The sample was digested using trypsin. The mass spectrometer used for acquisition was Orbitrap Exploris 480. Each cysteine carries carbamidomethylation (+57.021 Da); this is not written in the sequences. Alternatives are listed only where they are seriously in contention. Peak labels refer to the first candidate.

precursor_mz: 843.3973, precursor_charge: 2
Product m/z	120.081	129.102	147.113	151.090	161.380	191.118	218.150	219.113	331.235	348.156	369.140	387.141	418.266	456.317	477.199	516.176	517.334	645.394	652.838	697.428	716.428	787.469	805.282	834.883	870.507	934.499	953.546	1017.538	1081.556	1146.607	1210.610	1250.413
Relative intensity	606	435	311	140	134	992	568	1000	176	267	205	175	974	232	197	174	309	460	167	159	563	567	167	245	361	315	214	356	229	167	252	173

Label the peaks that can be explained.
{"b2": 219.113, "a2": 191.118, "y4": 418.266, "imm(F)": 120.081, "y2": 218.150, "y8": 787.469, "y7": 716.428, "y6": 645.394, "y1-H2O": 129.102, "y9-CH4SO": 870.507, "y10-CH4SO": 1017.538, "y9": 934.499, "y1": 147.113, "y5": 517.334, "b3": 348.156, "precursor-NH3++": 834.883, "b4": 477.199, "y3": 331.235}

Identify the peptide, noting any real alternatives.
AFEEQM[+15.9949]M[+15.9949]AAQVSLAK
How sure: firm

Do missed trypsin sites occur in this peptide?
No site was missed.

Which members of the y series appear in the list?
y1, y2, y3, y4, y5, y6, y7, y8 and y9.

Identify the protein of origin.
COX3 mRNA-specific translational activator PET494 (PET494, P07390), residues 101 to 115.